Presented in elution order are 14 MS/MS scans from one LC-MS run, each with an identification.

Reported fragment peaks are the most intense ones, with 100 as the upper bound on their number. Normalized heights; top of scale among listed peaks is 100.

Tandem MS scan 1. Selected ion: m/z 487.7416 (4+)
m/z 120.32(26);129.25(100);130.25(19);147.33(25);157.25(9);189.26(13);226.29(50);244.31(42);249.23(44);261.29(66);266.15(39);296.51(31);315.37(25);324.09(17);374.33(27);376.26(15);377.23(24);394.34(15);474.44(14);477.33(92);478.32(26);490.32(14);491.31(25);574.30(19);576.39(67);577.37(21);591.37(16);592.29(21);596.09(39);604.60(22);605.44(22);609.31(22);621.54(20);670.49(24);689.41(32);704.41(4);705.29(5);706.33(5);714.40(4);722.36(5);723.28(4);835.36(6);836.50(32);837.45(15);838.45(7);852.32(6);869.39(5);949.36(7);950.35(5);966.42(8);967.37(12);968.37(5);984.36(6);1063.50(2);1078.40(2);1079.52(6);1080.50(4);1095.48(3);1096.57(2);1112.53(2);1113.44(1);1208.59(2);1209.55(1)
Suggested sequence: QHQNTMEDKFIVCLNK
Confidence: high
Peak annotations:
129.25: y1-H2O
477.33: y4
576.39: y5
261.29: y2
266.15: b2
836.50: y7
689.41: y6
374.33: y3
478.32: y4 isotope
120.32: F immonium
491.31: b4-NH3 or b12+++
147.33: y1
670.49: y11++
377.23: b3-NH3
609.31: b5
577.37: y5 isotope
592.29: b5-NH3
621.54: b10-H2O++
591.37: b5-H2O
394.34: b3
837.45: y7 isotope
376.26: b3-H2O
490.32: b4-H2O
967.37: b8-NH3
966.42: b8-H2O
852.32: b7-NH3
1079.52: y9
984.36: b8
835.36: b14-H2O++
968.37: b8-NH3 isotope
722.36: b6-H2O
869.39: b7
1080.50: y9 isotope
1095.48: b9-NH3
1208.59: y10
1096.57: b9-NH3 isotope
1112.53: b9
1209.55: y10 isotope
1113.44: b9 isotope

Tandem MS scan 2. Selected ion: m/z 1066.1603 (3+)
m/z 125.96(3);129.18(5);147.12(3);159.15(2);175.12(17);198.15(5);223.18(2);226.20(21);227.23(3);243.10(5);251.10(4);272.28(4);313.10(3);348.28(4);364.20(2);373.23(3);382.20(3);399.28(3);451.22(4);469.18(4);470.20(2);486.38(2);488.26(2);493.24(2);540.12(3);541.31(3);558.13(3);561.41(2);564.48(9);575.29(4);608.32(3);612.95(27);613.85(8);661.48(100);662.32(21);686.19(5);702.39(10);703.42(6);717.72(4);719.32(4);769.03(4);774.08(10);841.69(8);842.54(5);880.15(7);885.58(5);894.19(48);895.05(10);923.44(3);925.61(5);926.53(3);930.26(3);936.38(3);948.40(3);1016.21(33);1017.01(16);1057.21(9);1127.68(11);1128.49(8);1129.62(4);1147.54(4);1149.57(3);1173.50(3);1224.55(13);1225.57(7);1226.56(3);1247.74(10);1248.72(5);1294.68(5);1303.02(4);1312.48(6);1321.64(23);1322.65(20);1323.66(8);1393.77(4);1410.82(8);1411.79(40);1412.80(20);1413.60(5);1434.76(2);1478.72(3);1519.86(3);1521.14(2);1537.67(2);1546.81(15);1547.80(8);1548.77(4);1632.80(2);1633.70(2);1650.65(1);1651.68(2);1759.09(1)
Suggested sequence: QNSSSAQGSSSNSGGGSGIPQPPPGMSFYAAKR
Confidence: high
Modified residues: none
Peak annotations:
661.48: y12++
1411.79: b30++
612.95: y11++
1321.64: y12
226.20: b2-NH3
1322.65: y12 isotope
175.12: y1
1546.81: y14
1224.55: y11
1127.68: y10
1247.74: y26++
774.08: y14++
564.48: y10++
1547.80: y14 isotope
1128.49: y10 isotope
1225.57: y11 isotope
243.10: b2
686.19: b7-NH3
575.29: b6
313.10: b3-NH3
608.32: y5
558.13: b6-NH3
223.18: y4++
1537.67: b18
1650.65: b19

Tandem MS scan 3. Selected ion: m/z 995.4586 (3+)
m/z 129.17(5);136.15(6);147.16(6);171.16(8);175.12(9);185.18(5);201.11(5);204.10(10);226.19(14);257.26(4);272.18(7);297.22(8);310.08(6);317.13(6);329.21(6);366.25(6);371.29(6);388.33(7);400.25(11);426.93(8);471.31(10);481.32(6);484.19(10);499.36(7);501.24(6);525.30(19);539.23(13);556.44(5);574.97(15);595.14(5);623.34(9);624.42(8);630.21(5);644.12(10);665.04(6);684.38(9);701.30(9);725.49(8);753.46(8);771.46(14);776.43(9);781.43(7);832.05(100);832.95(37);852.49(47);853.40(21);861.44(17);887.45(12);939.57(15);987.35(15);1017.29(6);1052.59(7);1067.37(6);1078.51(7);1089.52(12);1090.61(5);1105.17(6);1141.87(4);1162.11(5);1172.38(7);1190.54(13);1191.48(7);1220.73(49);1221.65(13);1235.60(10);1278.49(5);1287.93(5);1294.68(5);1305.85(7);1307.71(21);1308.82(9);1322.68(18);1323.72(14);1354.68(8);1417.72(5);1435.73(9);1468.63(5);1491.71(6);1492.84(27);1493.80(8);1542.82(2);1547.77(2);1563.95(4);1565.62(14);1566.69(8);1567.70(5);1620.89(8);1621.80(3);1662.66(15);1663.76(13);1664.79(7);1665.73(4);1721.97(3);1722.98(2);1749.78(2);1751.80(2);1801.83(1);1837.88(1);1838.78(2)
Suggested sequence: KQSHAASAAPQASSPPDYTMAWAEYYR
Confidence: very high
Modified residues: none
Peak annotations:
832.05: y13++
852.49: b9
853.40: b9 isotope
1322.68: b14
939.57: b19-H2O++
1662.66: y13
574.97: b12++
1565.62: y12
1323.72: b14 isotope
1663.76: y13 isotope
1190.54: y9
887.45: y6
1089.52: y8
484.19: y3-NH3
1235.60: b13
623.34: b6
684.38: y5-NH3
701.30: y5
175.12: y1
1566.69: y12 isotope
426.93: b9++
753.46: a8
781.43: b8
1191.48: y9 isotope
501.24: y3
136.15: Y immonium
481.32: b4
630.21: y4
129.17: b2++
1090.61: y8 isotope
1468.63: y11
257.26: b2
1749.78: y14

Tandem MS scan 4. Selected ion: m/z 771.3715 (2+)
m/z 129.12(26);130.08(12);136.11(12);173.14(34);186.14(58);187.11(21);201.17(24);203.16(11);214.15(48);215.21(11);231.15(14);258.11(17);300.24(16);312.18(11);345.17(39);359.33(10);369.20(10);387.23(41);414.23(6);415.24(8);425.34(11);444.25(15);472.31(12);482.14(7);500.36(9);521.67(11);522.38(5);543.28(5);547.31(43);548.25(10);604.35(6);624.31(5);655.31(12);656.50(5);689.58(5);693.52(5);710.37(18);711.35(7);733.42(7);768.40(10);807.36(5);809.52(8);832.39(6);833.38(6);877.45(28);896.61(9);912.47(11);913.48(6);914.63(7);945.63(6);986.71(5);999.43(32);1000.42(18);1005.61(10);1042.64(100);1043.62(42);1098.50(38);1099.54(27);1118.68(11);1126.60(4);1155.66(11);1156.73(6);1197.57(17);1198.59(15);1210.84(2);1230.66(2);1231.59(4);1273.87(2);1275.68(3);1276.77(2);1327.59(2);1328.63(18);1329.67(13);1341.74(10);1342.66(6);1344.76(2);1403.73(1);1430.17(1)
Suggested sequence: NVMVVSCVYPSSEK
Confidence: high
Peak annotations:
186.14: a2
214.15: b2
547.31: y5
345.17: b3
1098.50: y10
999.43: y9
1099.54: y10 isotope
129.12: y1-H2O
1328.63: y12
710.37: y6
1000.42: y9 isotope
258.11: y2-H2O
1197.57: y11
444.25: b4
1198.59: y11 isotope
1329.67: y12 isotope
136.11: Y immonium
912.47: y8
548.25: y5 isotope
500.36: y9++
809.52: y7
733.42: b7
711.35: y6 isotope
832.39: b8
913.48: y8 isotope
543.28: b5

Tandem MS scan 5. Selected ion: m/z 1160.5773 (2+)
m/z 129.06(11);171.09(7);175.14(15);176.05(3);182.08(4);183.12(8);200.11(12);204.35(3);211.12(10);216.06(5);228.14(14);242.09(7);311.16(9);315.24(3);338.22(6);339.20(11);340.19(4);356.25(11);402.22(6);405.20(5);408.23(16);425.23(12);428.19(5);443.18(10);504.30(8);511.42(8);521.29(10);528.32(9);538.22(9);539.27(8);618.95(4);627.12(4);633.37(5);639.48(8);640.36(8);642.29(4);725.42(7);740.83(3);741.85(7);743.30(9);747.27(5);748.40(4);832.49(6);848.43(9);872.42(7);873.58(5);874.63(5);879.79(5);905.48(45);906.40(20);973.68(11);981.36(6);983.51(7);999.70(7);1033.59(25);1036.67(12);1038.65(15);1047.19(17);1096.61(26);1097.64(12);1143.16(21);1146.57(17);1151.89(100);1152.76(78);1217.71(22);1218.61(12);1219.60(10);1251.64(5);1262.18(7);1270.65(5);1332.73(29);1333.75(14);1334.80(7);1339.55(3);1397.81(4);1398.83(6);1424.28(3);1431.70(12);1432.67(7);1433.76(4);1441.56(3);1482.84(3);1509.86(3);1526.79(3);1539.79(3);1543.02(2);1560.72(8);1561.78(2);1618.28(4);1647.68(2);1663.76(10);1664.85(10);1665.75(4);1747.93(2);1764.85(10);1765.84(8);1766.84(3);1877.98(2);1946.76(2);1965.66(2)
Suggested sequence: QVQSLTCEVDALKGTNESLER
Confidence: high
Peak annotations:
1151.89: prec-H2O++
905.48: y8
1332.73: y12
1096.61: y20++
1033.59: y9
1217.71: y11
906.40: y8 isotope
1146.57: y10
1047.19: y19++
175.14: y1
1333.75: y12 isotope
228.14: b2
1431.70: y13
425.23: b4-H2O
1218.61: y11 isotope
200.11: a2
356.25: b3
339.20: b3-NH3
1663.76: y15
1764.85: y16
443.18: b4
211.12: b2-NH3
1664.85: y15 isotope
848.43: y7
743.30: b7-NH3
528.32: a5
538.22: b5-H2O
1765.84: y16 isotope
639.48: b6-H2O
504.30: y4
1560.72: y14
872.42: b8-NH3
1432.67: y13 isotope
1398.83: b13-NH3
338.22: b3-H2O
832.49: y15++
747.27: y6
873.58: b8-NH3 isotope
1270.65: b12-NH3
633.37: y5
1397.81: b13-H2O
1877.98: y17
1561.78: y14 isotope
1747.93: y16-NH3

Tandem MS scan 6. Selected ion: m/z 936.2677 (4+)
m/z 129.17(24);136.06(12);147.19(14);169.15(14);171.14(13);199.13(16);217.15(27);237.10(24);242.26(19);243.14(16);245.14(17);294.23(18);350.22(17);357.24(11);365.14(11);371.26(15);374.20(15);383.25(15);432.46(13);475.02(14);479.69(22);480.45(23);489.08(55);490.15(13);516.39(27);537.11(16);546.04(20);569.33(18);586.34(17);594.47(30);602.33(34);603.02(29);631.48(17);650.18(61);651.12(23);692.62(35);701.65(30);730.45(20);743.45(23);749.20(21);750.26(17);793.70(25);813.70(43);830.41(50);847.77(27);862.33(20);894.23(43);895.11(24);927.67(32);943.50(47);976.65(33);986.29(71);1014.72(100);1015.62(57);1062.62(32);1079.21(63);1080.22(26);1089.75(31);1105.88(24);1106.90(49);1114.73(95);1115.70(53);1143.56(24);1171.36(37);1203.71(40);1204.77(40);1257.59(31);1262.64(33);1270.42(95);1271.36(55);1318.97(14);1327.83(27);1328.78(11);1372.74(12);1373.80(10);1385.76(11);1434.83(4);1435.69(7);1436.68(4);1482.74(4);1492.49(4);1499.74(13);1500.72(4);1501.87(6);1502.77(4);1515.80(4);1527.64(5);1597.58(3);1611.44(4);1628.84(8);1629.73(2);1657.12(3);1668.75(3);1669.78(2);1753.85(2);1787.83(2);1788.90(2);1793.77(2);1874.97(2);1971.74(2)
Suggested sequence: RKPVLPALTINPTIAEGPSPTSEGASEANLVDLQKK
Confidence: very high
Modified residues: none
Peak annotations:
1014.72: y20++
1114.73: y22++
1270.42: y25++
986.29: y19++
1079.21: y21++
489.08: b9++
894.23: y17++
1203.71: b11
1171.36: y23++
602.33: b11++
976.65: b9
1089.75: b10
594.47: b5
701.65: b13++
516.39: y4
793.70: b15++
129.17: a1 or y1-H2O
743.45: y22+++
730.45: y6
631.48: y5
147.19: y1
1372.74: y13
1373.80: y13 isotope
1501.87: y14
1502.77: y14 isotope

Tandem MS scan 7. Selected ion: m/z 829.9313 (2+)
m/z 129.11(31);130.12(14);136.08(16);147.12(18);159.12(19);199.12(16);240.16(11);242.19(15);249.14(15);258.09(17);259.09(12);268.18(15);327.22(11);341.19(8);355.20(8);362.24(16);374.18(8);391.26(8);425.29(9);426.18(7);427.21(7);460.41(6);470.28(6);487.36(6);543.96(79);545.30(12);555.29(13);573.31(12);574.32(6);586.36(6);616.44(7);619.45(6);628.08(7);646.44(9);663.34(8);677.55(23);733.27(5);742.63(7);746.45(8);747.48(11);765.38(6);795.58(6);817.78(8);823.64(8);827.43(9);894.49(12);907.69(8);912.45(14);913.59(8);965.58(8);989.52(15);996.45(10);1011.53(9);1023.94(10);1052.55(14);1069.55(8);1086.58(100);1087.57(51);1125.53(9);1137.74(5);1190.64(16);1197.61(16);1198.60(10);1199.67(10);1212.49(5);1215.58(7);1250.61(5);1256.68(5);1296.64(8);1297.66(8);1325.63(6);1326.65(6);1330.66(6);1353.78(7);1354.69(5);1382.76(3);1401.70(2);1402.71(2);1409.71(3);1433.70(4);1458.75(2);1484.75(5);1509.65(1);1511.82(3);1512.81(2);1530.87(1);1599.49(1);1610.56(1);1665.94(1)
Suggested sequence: AFSPGLPPQSCSLNLK
Confidence: high
Peak annotations:
1086.58: y10
543.96: y10++
1087.57: y10 isotope
129.11: y1-H2O
677.55: y13++ or y6
147.12: y1
989.52: y9
242.19: y2-H2O
555.29: b6-H2O
545.30: a6
573.31: b6
747.48: y7-NH3
1199.67: y11
1069.55: y10-NH3
746.45: y7-H2O
965.58: b10-NH3
374.18: y3
1353.78: y13
460.41: b5
470.28: y4-NH3
487.36: y4
1256.68: y12
1354.69: y13 isotope
1484.75: a15
1382.76: b14-NH3
1512.81: b15

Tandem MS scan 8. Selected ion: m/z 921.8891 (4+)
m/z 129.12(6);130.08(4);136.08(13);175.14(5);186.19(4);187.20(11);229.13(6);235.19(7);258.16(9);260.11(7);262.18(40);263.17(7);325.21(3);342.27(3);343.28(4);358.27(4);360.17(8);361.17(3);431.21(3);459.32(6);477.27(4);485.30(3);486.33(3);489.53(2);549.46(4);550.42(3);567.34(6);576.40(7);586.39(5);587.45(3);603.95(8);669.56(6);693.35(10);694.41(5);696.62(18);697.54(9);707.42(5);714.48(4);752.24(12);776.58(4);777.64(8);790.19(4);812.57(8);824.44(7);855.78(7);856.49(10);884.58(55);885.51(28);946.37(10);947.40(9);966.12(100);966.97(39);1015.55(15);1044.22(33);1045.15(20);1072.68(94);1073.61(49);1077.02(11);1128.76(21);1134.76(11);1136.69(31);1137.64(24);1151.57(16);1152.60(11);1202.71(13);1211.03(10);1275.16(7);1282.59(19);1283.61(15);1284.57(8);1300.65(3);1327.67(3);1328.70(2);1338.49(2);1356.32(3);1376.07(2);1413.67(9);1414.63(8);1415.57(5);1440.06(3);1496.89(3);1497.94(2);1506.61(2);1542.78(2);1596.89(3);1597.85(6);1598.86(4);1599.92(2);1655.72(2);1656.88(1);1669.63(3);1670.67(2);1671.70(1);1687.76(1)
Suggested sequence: LDMVPHLETDMMQGGVYGSGGERYDSYESCDSR
Confidence: high
Peak annotations:
966.12: y17++
1072.68: y20++
884.58: y16++
262.18: y2
1044.22: y19++
1136.69: y21++
1282.59: b11
696.62: y19+++
1151.57: b10
1283.61: b11 isotope
1015.55: y18++
136.08: Y immonium
752.24: y21-H2O+++
1152.60: b10 isotope
946.37: y8
693.35: b6
1413.67: b12 or b26++
812.57: y14++
360.17: b3
576.40: b10++
567.34: y5
229.13: b2
459.32: b4
694.41: b6 isotope
175.14: y1
707.42: b12++
342.27: b3-H2O
1496.89: y27++
1440.06: y26++
1655.72: b15
1656.88: b15 isotope

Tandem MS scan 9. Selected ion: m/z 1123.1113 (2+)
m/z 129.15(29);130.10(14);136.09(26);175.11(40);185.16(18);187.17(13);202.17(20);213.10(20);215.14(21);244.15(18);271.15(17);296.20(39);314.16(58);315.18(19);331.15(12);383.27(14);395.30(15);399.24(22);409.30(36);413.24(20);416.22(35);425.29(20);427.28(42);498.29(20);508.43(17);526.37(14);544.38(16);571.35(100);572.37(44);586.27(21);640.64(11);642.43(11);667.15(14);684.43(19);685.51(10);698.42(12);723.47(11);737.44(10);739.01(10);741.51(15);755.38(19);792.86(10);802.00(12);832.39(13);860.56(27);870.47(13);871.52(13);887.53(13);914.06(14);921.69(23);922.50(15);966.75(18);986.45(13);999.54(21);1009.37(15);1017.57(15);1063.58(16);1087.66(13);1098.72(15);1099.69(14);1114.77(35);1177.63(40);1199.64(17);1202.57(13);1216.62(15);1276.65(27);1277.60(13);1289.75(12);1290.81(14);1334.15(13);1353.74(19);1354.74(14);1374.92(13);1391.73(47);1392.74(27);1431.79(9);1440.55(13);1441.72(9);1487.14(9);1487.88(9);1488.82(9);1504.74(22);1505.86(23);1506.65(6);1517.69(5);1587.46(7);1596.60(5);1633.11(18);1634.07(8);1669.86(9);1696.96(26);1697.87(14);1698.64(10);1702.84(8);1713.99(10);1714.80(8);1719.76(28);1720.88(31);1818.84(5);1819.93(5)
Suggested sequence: VLTLVSQIDVNNEFEKLQR
Confidence: very high
Modified residues: none
Peak annotations:
314.16: b3
1391.73: y11
427.28: b4
175.11: y1
1177.63: y9
296.20: b3-H2O
409.30: b4-H2O
416.22: y3
1720.88: y14 isotope
1719.76: y14
860.56: y14++
1276.65: y10
1392.74: y11 isotope
1505.86: y12 isotope
1504.74: y12
399.24: a4 or y3-NH3
213.10: b2
498.29: a5
966.75: y16++
185.16: a2
508.43: b5-H2O
544.38: y4
1063.58: y8
741.51: b7
526.37: b5
1277.60: y10 isotope
723.47: b7-H2O
1702.84: y14-NH3
1818.84: y15
1819.93: y15 isotope

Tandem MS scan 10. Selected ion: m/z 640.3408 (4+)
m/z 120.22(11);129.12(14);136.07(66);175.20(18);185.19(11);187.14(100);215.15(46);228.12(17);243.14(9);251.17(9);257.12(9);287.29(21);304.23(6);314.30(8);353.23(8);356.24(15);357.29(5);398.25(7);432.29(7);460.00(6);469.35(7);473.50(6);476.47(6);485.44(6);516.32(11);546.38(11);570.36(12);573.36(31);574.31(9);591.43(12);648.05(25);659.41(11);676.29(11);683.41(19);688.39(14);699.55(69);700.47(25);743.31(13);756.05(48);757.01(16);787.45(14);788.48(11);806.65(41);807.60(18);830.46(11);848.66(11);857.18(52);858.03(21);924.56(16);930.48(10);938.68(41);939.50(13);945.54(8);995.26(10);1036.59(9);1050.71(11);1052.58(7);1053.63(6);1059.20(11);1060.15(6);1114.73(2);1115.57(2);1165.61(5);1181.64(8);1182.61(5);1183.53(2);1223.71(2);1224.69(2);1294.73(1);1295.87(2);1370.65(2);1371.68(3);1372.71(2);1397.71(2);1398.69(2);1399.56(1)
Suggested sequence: TLVQQLYTTLCIEQHQLNKER
Confidence: high
Peak annotations:
187.14: a2
699.55: y11++
136.07: Y immonium
857.18: y14++
756.05: y12++
215.15: b2
938.68: y15++
806.65: y13++
648.05: y10++
683.41: b6
175.20: y1
924.56: y7
787.45: y6
570.36: b5
591.43: y9++
1059.20: y17++
659.41: y5
546.38: y4
930.48: b8-NH3
995.26: y16++
314.30: b3
1181.64: y9
1052.58: y8
432.29: y3
304.23: y2
1182.61: y9 isotope
1397.71: y11
1398.69: y11 isotope
1294.73: y10

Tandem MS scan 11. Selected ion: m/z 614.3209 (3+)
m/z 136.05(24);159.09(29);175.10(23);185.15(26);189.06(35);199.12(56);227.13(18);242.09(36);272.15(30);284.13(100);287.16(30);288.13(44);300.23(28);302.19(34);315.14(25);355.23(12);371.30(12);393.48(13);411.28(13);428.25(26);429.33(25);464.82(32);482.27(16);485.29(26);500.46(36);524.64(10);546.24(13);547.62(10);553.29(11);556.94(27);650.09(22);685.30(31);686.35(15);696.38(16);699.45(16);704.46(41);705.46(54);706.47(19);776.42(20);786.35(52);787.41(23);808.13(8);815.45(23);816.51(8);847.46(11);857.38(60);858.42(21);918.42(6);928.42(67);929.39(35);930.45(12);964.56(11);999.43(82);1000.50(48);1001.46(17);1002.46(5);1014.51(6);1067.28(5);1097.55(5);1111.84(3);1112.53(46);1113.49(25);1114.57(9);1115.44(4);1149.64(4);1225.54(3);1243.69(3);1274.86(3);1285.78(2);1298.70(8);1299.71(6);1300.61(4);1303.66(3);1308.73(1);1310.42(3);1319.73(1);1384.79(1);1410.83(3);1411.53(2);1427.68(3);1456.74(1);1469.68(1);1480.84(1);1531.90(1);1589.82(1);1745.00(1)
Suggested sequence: TSLIQWLAAATGNHCVR
Confidence: high
Peak annotations:
284.13: b3-H2O
999.43: y10
928.42: y9
857.38: y8
786.35: y7
1000.50: y10 isotope
1112.53: y11
500.46: y10++
929.39: y9 isotope
189.06: b2
302.19: b3
464.82: y9++
685.30: y6
272.15: b5++
159.09: W immonium
556.94: y11++
1113.49: y11 isotope
315.14: y5++
175.10: y1
787.41: y7 isotope
650.09: y12++
858.42: y8 isotope
686.35: y6 isotope
1298.70: y12
1299.71: y12 isotope

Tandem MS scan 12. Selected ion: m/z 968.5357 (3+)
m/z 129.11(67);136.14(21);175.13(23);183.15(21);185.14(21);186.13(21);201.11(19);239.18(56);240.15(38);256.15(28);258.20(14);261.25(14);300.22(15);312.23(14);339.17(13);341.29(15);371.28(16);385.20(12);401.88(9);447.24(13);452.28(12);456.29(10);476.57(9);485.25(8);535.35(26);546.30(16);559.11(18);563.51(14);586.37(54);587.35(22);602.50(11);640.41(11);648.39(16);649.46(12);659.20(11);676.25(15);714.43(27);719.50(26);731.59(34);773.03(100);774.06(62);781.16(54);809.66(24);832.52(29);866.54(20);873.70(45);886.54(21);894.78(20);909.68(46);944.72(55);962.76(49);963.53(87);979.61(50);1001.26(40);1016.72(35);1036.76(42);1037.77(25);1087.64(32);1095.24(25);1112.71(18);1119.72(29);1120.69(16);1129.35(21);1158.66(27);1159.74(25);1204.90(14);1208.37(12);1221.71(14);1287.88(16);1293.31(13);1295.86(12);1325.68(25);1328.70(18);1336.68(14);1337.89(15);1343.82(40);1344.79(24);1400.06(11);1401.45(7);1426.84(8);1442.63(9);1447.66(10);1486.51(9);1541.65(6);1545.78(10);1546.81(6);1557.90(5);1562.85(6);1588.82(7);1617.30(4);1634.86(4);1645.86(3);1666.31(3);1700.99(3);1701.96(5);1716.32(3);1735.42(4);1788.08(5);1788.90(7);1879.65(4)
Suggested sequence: VRPGETLLIHSGSGGVGQAAIAIALSLGCR
Confidence: high
Peak annotations:
239.18: b2-NH3
944.72: b20++
781.16: b16++
979.61: b9
962.76: prec-H2O+++
873.70: b18++
1036.76: b22++
1001.26: b21++
1343.82: y14
1016.72: y10
731.59: b15++
1087.64: y11
1119.72: b24-H2O++
832.52: y8
256.15: b2
1158.66: y12
535.35: y5
719.50: y7
1159.74: y12 isotope
1325.68: y14-H2O
1344.79: y14 isotope
809.66: b17++
175.13: y1
886.54: y9-NH3
894.78: y20++
866.54: b8
559.11: b10++
648.39: y6
452.28: y9++
640.41: b6
602.50: b11++
1788.08: y20
1700.99: y19

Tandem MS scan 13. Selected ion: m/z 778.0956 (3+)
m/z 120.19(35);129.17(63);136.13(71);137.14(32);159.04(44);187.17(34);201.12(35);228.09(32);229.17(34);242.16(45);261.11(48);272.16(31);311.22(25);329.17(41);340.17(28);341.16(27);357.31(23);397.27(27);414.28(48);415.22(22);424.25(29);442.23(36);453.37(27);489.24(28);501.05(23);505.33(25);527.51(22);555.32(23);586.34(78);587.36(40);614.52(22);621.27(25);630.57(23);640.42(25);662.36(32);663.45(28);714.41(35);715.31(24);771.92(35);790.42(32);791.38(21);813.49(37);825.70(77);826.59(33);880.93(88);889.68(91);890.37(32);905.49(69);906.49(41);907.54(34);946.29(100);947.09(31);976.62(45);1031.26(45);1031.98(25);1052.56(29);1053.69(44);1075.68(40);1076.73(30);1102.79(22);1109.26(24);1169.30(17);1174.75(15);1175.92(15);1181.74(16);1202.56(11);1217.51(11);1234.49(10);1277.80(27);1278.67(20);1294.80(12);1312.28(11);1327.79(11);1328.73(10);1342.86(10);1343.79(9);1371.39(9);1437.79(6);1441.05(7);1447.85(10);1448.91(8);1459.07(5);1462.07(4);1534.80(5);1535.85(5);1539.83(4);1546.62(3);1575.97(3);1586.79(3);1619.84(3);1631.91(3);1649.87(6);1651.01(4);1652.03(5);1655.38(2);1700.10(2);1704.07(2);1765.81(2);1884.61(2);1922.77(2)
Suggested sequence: TGLGLLQDSGLCVVADKLNFIR
Confidence: high
Peak annotations:
946.29: y17++
889.68: y16++
825.70: y15++
905.49: y7
1031.26: y19++
976.62: y8
159.04: b2
329.17: b4
906.49: y7 isotope
1075.68: y9
442.23: b5
714.41: b15++
771.92: b16++
120.19: F immonium
790.42: y6
662.36: y5
272.16: b3
1076.73: y9 isotope
424.25: b5-H2O
489.24: y8++
1277.80: y11
453.37: y7++
311.22: b4-H2O
630.57: y11-H2O++
555.32: b6
791.38: y6 isotope
1278.67: y11 isotope
1174.75: y10
1447.85: y13
1448.91: y13 isotope
1649.87: y15
1535.85: y14 isotope
1534.80: y14
1651.01: y15 isotope
1631.91: y15-H2O

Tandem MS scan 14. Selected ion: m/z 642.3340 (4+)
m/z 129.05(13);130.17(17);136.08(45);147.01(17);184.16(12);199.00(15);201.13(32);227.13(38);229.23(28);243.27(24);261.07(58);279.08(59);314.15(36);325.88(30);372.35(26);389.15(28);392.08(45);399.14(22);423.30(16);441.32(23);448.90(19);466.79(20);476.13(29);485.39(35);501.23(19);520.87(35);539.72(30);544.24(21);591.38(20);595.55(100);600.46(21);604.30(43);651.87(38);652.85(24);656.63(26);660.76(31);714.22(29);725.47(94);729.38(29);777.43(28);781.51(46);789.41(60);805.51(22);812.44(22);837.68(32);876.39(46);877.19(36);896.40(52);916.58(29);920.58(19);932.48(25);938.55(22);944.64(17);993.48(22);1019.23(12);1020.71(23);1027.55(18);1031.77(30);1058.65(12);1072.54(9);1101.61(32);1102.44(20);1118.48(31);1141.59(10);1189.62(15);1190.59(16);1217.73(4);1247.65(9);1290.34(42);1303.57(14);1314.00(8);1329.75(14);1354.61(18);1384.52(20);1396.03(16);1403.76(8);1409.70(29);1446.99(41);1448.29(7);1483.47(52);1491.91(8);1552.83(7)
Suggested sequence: YDLLVSNAIQFLASVCERPHYK
Confidence: high
Peak annotations:
725.47: y12++
789.41: y13++
279.08: b2
261.07: b2-H2O
876.39: b8
136.08: Y immonium
392.08: b3
604.30: b5
651.87: y11++
1118.48: y9
1031.77: y18++
932.48: y7
938.55: y16++
805.51: b7
812.44: y6-NH3
544.24: y4
466.79: y7++
147.01: y1
1189.62: y10
129.05: y1-H2O

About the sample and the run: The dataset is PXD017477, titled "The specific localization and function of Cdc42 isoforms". Sample: Homo sapiens. Conditions of this sample: strain: HEK; material: cell lysate; extract: GFP-Trap immunoprecipitation, on-bead trypsin/LysC digest; time: 2 days after transfection. Enzyme used for proteolysis: trypsin. Measured on Orbitrap Fusion (HCD). Fragment masses are of low resolution, good to about 0.5 m/z.